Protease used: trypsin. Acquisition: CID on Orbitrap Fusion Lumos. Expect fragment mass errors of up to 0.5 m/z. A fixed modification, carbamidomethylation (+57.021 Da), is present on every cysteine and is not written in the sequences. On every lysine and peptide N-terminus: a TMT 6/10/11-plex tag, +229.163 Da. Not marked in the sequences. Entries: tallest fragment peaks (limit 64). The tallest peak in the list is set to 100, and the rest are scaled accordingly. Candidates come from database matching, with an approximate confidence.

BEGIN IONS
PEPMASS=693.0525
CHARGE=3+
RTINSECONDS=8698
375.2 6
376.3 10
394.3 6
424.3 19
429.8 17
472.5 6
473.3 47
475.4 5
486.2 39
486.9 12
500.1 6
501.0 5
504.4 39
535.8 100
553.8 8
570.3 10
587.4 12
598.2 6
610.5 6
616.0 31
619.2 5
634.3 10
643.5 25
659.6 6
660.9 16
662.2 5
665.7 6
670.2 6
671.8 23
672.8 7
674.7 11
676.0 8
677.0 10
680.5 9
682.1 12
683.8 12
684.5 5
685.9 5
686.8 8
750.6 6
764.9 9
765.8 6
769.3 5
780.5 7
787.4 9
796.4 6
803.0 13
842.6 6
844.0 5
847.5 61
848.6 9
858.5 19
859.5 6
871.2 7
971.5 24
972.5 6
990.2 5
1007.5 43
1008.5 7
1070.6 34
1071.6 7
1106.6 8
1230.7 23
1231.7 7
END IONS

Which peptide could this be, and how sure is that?
GVTGGSVAIVCPYNPK [0.99]

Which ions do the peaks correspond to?
376.3 [y1 +K]; 473.3 [y2 +P]; 587.4 [y3 +N]; 750.6 [y4 +Y]; 847.5 [y5 +P]; 424.3 [y5^2]; 1007.5 [y6 +C]; 504.4 [y6^2]; 1106.6 [y7 +V]; 553.8 [y7^2]; 610.5 [y8^2 +I]; 787.4 [b7]; 858.5 [b8 +A]; 429.8 [b8^2]; 971.5 [b9 +I]; 486.2 [b9^2]; 1070.6 [b10 +V]; 535.8 [b10^2]; 1230.7 [b11 +C]; 616.0 [b11^2]; 803.0 [b14^2 +PYN]; 570.3 [y3-NH3]; 842.6 [b15-H2O^2]; 848.6 [y5+i]; 859.5 [b8+i]; 972.5 [b9+i]; 1008.5 [y6+i]; 1071.6 [b10+i]; 1231.7 [b11+i]

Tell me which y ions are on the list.
y1, y2, y3, y4, y5, y6, y7 and y8.